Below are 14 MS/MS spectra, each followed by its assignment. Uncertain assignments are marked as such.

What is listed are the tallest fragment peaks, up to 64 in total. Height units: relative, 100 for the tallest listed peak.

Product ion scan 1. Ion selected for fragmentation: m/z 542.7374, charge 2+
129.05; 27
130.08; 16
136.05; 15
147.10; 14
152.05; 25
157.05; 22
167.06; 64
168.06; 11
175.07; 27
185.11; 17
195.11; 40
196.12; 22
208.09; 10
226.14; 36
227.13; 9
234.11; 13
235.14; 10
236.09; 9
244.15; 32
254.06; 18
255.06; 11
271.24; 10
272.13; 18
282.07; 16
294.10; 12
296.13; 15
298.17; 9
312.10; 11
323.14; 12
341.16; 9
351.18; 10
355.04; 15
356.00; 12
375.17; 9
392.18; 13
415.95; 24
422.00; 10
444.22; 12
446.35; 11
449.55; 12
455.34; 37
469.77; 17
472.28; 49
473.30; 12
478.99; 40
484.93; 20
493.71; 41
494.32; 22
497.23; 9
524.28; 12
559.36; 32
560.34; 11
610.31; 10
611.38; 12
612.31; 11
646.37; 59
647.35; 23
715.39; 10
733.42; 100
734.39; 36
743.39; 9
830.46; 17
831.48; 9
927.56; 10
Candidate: SS[+79.9663]PSSSPSLR 0.75; or S[+79.9663]SPSSSPSLR 0.25
Localization is not certain.
Species: Mus musculus
What each peak is for the first candidate:
733.42: y7
646.37: y6
472.28: y4
493.71: p-98(2+)
734.39: y7 M+1
559.36: y5
175.07: y1
415.95: y8(2+)
647.35: y6 M+1
157.05: b2-98
254.06: b3-98
830.46: y8
473.30: y4 M+1
255.06: b2
560.34: y5 M+1
715.39: y7-18
271.24: y2-17 or y5-18(2+)
341.16: b4-98
831.48: y8 M+1
375.17: y3

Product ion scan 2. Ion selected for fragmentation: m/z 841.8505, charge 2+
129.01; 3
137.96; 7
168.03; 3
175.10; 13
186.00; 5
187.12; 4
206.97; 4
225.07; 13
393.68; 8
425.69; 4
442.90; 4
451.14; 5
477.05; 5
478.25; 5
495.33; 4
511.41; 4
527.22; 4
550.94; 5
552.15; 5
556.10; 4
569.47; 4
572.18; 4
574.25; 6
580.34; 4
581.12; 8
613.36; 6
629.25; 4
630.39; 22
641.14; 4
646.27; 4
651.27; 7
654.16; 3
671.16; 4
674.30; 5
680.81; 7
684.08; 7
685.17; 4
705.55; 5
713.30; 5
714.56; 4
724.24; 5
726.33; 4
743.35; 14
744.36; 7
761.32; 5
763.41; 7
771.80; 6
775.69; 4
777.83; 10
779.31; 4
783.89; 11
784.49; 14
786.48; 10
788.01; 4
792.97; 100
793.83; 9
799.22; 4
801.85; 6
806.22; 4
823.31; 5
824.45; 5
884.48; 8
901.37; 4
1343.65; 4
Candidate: HSS[+79.9663]GSMDDRPSISAR 0.80; or HSSGS[+79.9663]MDDRPSISAR 0.15
Localization is not certain.
Species: Mus musculus
What each peak is for the first candidate:
792.97: p-98(2+)
630.39: y6
225.07: b2
175.10: y1
786.48: y7
884.48: y8-17
684.08: b7-98
613.36: y6-17
574.25: y10(2+)
901.37: y8
685.17: b7-98 M+1
206.97: b2-18
799.22: b8-98
646.27: y12(2+)

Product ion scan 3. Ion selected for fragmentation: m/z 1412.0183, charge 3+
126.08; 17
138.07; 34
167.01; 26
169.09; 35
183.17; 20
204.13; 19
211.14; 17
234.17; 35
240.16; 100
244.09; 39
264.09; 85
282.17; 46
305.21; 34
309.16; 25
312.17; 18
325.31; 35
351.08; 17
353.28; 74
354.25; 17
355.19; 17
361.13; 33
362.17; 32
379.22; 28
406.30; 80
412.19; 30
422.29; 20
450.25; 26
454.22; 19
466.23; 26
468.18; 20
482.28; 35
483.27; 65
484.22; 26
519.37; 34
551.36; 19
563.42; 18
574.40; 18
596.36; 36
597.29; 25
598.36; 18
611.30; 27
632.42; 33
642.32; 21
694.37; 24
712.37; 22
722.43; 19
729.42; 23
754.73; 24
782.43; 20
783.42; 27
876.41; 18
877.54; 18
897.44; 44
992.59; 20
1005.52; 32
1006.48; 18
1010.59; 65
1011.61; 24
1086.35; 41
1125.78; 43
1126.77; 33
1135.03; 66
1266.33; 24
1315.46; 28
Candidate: not identified

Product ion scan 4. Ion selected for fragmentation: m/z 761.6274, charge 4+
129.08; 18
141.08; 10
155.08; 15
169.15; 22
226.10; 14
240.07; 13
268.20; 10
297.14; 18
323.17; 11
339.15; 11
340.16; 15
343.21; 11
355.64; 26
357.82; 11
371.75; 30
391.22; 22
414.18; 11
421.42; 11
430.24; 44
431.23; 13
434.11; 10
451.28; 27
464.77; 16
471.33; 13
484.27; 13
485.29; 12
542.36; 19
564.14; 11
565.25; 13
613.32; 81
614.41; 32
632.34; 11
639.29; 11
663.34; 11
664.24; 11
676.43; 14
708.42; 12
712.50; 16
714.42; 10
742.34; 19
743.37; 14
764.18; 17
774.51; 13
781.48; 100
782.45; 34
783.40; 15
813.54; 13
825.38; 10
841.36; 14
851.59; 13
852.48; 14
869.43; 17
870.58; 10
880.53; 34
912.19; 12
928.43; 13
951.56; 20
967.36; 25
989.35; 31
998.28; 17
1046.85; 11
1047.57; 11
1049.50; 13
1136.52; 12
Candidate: no confident match

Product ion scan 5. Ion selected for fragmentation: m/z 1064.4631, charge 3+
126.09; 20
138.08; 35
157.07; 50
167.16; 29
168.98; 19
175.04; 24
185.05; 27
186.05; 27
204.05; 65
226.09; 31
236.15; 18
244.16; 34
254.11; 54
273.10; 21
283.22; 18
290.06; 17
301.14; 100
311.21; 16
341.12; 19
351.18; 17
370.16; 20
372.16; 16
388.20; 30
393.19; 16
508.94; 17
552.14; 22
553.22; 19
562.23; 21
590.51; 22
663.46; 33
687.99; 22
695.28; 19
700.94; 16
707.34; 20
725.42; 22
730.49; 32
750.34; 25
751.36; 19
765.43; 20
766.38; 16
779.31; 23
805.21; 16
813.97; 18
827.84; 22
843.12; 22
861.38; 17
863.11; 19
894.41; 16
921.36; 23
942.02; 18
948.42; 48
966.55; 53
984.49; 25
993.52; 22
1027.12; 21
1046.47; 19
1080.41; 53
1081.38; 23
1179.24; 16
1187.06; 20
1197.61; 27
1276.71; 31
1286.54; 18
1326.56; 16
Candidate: not identified

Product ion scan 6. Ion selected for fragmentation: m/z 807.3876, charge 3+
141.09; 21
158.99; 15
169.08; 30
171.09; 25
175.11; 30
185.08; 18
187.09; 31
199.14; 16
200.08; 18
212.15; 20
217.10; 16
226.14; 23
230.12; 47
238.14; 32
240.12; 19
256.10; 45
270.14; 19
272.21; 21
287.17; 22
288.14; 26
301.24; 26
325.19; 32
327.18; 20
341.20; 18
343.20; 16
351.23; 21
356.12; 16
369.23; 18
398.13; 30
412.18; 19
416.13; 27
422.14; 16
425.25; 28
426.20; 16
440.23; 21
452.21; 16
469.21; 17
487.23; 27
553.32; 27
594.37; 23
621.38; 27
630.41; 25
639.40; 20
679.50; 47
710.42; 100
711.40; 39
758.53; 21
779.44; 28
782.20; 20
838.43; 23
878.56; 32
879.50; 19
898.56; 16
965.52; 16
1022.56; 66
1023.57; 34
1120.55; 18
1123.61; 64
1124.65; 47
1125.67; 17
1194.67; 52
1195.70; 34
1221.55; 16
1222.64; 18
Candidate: ADTQAVSSPASLATGSVS[+79.9663]PSTHLR 0.95
Share of listed intensity explained: 50%
Species: Mus musculus
What each peak is:
710.42: y6
1022.56: y10-98
1123.61: b23(2+) or y11-98
1194.67: y12-98
679.50: b15(2+)
711.40: y6 M+1
1023.57: y10-98 M+1
1195.70: y12-98 M+1
878.56: y8-98
187.09: b2
398.13: b4-18
169.08: b2-18
175.11: y1
425.25: y3
779.44: y7-98
487.23: b5
416.13: b4
288.14: b3 or y2
782.20: y16-98(2+) or y15(2+)
270.14: b3-18 or y2-18
879.50: y8-98 M+1
1120.55: y10
469.21: b5-18
965.52: y9-98
1221.55: y11
158.99: a2

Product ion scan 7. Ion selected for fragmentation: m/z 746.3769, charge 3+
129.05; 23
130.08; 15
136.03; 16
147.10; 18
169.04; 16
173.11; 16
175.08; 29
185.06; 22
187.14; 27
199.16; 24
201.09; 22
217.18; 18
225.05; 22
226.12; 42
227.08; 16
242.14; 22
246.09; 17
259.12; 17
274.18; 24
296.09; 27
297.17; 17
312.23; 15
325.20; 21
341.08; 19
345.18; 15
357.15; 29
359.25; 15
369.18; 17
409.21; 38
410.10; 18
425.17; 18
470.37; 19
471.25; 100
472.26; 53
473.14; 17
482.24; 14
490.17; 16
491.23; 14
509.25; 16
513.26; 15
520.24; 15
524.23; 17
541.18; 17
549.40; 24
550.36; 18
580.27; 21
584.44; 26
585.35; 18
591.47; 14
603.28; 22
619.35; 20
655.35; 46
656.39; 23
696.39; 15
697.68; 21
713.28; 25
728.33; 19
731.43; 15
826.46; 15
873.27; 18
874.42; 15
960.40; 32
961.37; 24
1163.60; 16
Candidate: not identified

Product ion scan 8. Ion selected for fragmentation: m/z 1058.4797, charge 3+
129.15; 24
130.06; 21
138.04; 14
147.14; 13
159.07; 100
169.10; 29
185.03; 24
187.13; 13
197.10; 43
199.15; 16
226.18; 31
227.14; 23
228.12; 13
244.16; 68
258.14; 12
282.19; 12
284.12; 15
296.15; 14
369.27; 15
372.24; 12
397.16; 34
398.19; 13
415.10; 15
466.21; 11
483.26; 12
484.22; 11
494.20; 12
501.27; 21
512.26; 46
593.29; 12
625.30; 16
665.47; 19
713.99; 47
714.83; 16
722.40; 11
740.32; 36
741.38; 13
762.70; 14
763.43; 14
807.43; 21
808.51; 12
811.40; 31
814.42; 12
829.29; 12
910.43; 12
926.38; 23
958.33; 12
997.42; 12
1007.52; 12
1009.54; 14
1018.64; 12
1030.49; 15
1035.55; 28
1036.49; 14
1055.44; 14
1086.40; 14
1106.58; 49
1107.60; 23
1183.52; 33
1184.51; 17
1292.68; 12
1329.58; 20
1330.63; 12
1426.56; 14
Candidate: no reliable match

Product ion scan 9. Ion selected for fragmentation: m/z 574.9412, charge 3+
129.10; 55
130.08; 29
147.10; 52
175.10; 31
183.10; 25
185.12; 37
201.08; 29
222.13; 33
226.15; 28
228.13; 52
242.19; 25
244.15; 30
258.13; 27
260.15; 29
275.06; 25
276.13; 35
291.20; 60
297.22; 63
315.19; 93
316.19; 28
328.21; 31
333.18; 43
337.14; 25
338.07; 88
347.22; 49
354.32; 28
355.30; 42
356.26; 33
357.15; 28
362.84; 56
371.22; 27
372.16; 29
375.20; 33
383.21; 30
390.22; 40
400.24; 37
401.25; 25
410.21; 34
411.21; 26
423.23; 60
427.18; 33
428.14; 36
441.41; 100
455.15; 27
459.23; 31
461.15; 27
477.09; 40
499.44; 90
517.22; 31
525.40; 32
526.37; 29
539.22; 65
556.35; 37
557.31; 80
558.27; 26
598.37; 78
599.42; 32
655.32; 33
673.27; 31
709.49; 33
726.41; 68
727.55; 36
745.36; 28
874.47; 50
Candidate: ANHHGSS[+79.9663]PEQVVRPK 0.55; or ANHHGS[+79.9663]SPEQVVRPK 0.45
Localization is not certain.
Species: Mus musculus
What each peak is for the first candidate:
499.44: y4 or b9(2+)
598.37: y5
726.41: y6
129.10: y1-18
147.10: y1
477.09: y8(2+)
400.24: y3
428.14: y7(2+)
727.55: y6 M+1
599.42: y5 M+1
517.22: b5
244.15: y2
201.08: y3(2+)
226.15: y2-18
337.14: b7-98(2+)

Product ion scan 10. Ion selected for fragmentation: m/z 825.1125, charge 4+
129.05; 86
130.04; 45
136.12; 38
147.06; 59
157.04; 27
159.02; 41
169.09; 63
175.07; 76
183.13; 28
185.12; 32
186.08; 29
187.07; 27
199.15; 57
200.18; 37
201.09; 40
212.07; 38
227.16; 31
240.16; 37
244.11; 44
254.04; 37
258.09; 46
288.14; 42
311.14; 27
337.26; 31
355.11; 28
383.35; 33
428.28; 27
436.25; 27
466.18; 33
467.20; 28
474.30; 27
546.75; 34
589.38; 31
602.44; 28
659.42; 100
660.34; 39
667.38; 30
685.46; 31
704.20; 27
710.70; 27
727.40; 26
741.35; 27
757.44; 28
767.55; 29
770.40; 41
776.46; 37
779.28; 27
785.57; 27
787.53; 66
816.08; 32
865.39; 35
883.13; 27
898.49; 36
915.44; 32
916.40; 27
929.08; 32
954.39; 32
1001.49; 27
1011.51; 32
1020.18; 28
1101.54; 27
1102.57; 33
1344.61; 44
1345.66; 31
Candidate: unassigned

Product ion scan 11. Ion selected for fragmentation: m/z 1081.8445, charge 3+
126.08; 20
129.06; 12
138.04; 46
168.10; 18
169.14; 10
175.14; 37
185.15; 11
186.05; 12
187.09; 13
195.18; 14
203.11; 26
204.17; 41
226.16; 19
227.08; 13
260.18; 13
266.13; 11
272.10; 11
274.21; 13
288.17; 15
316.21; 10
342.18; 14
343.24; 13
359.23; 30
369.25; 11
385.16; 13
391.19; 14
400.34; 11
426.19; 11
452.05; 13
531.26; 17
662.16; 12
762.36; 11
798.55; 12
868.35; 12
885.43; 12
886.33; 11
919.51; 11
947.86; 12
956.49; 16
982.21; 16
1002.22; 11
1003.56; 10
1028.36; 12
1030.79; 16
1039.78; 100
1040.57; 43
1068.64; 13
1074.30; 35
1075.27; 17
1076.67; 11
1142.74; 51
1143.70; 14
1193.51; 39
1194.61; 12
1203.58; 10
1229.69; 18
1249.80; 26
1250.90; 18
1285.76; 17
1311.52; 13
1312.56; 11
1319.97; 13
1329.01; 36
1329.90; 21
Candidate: unassigned

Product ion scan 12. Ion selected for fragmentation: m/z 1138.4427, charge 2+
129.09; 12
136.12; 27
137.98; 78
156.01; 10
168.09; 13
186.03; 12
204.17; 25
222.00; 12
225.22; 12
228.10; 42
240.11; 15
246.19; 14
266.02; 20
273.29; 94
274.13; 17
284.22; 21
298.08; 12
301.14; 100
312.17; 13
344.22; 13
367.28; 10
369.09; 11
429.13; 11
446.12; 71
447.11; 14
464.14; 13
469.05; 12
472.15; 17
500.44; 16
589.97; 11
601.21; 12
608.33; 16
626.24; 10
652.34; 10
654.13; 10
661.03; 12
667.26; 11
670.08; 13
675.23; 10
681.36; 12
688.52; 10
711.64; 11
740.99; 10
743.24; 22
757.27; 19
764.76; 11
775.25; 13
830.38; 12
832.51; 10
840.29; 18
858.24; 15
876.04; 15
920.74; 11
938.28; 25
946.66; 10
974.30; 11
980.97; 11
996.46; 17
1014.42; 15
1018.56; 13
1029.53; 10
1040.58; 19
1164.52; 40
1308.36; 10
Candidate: HYYSGYSSS[+79.9663]PEYSSESTHK 0.50; or HYYSGYSS[+79.9663]SPEYSSESTHK 0.40; or HYYSGYS[+79.9663]SSPEYSSESTHK 0.05
Localization is not certain.
Species: Mus musculus
What each peak is for the first candidate:
301.14: b2
273.29: a2
446.12: b3-18
1164.52: y10
136.12: imm(Y)
938.28: y8
743.24: a6
284.22: y2
757.27: y7-18
840.29: b7-18
472.15: y4
608.33: b5
1014.42: b9-98
858.24: b7
447.11: b3-18 M+1
464.14: b3
775.25: y7
601.21: y5
129.09: y1-18
830.38: a7
688.52: y6
367.28: y3-18

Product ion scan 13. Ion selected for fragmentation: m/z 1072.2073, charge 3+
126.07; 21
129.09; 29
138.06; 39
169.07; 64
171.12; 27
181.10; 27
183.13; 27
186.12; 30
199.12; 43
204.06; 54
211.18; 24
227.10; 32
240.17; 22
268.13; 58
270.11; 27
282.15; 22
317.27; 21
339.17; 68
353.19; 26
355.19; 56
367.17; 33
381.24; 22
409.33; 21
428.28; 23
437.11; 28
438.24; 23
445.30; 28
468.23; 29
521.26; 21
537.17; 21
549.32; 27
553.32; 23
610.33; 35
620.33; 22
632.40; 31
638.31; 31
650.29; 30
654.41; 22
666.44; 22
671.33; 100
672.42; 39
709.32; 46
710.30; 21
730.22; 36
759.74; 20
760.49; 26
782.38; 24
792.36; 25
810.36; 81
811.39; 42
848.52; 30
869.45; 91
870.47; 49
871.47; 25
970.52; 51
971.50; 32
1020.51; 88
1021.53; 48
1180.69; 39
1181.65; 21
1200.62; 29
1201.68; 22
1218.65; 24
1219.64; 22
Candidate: not identified

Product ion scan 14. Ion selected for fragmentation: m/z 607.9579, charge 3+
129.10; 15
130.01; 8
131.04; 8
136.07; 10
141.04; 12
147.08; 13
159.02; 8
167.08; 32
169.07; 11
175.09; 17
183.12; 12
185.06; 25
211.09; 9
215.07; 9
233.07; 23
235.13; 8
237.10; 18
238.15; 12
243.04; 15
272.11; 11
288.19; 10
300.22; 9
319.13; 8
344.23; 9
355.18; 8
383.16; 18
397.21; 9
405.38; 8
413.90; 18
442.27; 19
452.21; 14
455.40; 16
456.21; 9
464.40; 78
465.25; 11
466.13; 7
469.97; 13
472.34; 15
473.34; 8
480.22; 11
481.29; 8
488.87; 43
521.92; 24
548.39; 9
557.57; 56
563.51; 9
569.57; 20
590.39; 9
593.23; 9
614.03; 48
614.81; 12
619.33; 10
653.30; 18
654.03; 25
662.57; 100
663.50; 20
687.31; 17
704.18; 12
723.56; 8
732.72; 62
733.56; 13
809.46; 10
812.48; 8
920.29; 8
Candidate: EMGT[+79.9663]PLADTPTRPVTR 0.99
Share of listed intensity explained: 46%
Species: Mus musculus
What each peak is:
662.57: y12(2+)
464.40: y8(2+)
732.72: y14-98(2+)
557.57: y10(2+)
614.03: y11(2+)
488.87: y14-98(3+)
521.92: y9(2+)
233.07: a2
413.90: y7(2+)
175.09: y1
472.34: y4
243.04: b2-18
809.46: y7-17
355.18: b6(2+)

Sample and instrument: The biological material was derived from Mus musculus. The instrument in this experiment was Orbitrap Fusion Lumos. The fragment scans are low resolution (about ±0.5 m/z).